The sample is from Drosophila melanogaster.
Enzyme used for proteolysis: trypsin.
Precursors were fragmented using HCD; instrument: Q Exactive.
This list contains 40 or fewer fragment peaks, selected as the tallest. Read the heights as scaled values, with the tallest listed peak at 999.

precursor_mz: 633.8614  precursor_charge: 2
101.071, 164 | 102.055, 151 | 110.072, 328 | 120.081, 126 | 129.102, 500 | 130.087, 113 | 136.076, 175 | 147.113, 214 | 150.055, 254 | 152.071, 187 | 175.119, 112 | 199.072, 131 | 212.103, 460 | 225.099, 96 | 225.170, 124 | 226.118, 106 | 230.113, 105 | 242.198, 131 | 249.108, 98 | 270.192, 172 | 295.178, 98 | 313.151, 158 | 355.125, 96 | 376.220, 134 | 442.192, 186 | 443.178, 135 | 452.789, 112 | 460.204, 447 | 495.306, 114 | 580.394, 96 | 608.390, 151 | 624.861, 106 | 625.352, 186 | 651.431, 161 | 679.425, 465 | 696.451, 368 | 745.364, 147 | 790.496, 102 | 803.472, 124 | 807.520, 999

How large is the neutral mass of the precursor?
1265.708 Da, obtained as 2 × (m/z − 1.00728).

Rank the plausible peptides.
RIPQLAKPNTE
Reliability: 99%
Other possibilities: none

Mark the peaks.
{"807.520": "b7", "679.425": "b6", "212.103": "internal PN", "460.204": "y4", "442.192": "y4-H2O", "625.352": "prec-NH3 2+", "270.192": "b2", "101.071": "immonium Q", "651.431": "a6", "313.151": "internal PNT", "102.055": "immonium E", "608.390": "b5", "443.178": "y4-NH3", "242.198": "a2", "495.306": "b4", "452.789": "b8 2+", "226.118": "internal PQ", "624.861": "prec-H2O 2+", "790.496": "b7-NH3", "249.108": "y2", "580.394": "a5"}

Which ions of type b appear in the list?
b2, b4, b5, b6, b7 and b8.

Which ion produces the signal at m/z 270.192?
At m/z 270.192: b2, corresponding to the first 2 residues (RI), charge 1+.

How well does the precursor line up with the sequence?
Error -0.7 ppm vs. calculated m/z 633.8619.